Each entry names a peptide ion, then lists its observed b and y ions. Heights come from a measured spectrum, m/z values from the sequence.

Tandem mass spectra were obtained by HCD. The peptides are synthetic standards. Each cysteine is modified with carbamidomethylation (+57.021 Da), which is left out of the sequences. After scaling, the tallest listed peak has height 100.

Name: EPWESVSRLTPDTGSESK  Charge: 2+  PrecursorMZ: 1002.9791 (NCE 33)
147.113:26[y1] 227.103:10[b2] 234.145:86[y2] 363.187:14[y3] 413.182:12[b3] 450.219:25[y4] 507.241:29[y5] 542.225:4[b4] 608.289:87[y6] 723.316:7[y7]
732.370:15[y14++] 796.892:6[y15++] 820.368:100[y8] 889.931:14[y16++] 921.416:18[y9] 929.926:13[b17++] 938.458:60[y17++] 971.458:29[b8] 1084.542:7[b9] 1185.590:46[b10]
1190.601:7[y11] 1277.633:18[y12] 1376.702:9[y13] 1397.670:43[b12] 1463.734:26[y14] 1555.739:6[b14] 1592.776:11[y15] 1642.771:11[b15] 1771.813:8[b16] 1778.856:10[y16]
1858.845:4[b17]

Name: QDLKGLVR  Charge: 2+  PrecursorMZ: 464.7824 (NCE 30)
175.119:21[y1] 244.093:17[b2] 274.187:7[y2] 286.698:14[y5++] 343.240:22[y6++] 357.177:7[b3] 387.271:6[y3] 400.753:8[y7++] 444.293:100[y4] 572.388:40[y5]
685.472:35[y6] 800.499:9[y7]

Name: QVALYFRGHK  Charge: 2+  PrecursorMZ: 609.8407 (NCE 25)
147.113:29[y1] 228.134:39[b2] 299.171:31[b3] 341.193:10[y3] 412.255:11[b4] 468.259:15[b8++] 496.277:18[y8++] 536.788:56[b9++] 644.363:27[y5] 807.426:67[y6]
920.510:39[y7] 935.510:41[b8] 991.547:100[y8] 1072.569:19[b9] 1090.616:12[y9]

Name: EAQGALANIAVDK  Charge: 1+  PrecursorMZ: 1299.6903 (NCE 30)
147.113:6[y1] 262.140:19[y2] 329.146:18[b3] 361.208:24[y3] 432.245:68[y4] 457.204:53[b5] 545.329:45[y5] 570.288:58[b6] 641.325:68[b7] 659.372:99[y6]
730.409:100[y7] 755.368:67[b8] 843.493:45[y8] 868.452:96[b9] 914.531:13[y9] 939.489:44[b10] 971.552:32[y10] 1038.558:16[b11] 1170.648:9[y12]

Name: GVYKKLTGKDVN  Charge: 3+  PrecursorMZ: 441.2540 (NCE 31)
133.061:46[y1] 157.097:45[b2] 232.129:4[y2] 317.164:3[y6++] 320.160:6[b3] 345.221:10[b6++] 395.745:2[b7++] 437.753:14[y8++] 448.255:2[b4] 475.251:4[y4]
488.303:11[b9++] 501.801:29[y9++] 532.273:26[y5] 545.816:29[b10++] 576.350:11[b5] 583.332:100[y10++] 595.351:23[b11++] 632.867:1[y11++] 633.320:27[y6] 689.434:5[b6]
746.404:14[y7] 790.482:1[b7] 874.499:20[y8] 1002.594:1[y9] 1090.625:1[b10]